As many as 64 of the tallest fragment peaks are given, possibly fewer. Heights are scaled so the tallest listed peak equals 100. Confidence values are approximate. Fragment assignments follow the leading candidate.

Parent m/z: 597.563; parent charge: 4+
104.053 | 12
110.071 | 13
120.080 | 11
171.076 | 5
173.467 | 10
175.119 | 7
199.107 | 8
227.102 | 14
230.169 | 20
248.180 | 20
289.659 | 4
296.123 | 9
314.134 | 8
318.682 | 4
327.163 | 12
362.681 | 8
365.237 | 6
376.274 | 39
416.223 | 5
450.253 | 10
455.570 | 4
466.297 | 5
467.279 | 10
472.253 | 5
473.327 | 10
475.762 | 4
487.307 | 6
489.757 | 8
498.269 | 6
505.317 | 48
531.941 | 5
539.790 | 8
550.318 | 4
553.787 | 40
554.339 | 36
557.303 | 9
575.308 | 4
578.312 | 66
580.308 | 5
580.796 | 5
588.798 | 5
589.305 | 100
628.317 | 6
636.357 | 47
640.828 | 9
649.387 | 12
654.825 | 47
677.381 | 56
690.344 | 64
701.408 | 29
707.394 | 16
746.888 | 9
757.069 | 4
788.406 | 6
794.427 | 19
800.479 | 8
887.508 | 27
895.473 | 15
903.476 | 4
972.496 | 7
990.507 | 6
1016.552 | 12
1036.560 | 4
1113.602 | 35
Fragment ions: immonium M at 104.053, immonium H at 110.071, immonium F at 120.080, intact tag at 230.169, y3 2+ at 318.682, y1 at 376.274, b6 2+ at 416.223, b2 at 466.297, y2-H2O at 487.307, b7 2+ at 489.757, y2 at 505.317, b13 3+ at 531.941, b8 2+ at 553.787, b9-NH3 2+ at 580.796, b9 2+ at 589.305, b16 3+ at 628.317, y3 at 636.357, b10 2+ at 654.825, b11 2+ at 690.344, y4 at 707.394, b12 2+ at 746.888, b13-H2O 2+ at 788.406, y5 at 794.427, y6 at 895.473
Shortlist: {"[TMT6plex]-VHHGGNFQAMAITSAMEK[TMT6plex]": "99%"}
Bonds covered: 13 of 17
Protein match: Putative phenylalanine protein (CTHT_0020200, G0S396)
Location: 390-407
Observed mass: 2386.223 Da
Order not fixed by the main ion series: V1-H2, H3-N6

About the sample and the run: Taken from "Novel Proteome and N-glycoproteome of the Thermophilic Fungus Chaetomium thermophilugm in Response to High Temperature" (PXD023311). The sample was obtained from Thermochaetoides thermophila. The sample: strain: CGMCC 3.17990; material: mycelium; medium: CCM medium; time: 3 days growth; temperature: 30, 50 and 55 °C mixed in one TMT set; fraction: 14. Protease: trypsin. The peptide ions were fragmented by HCD; the mass spectrometer was Q Exactive Plus.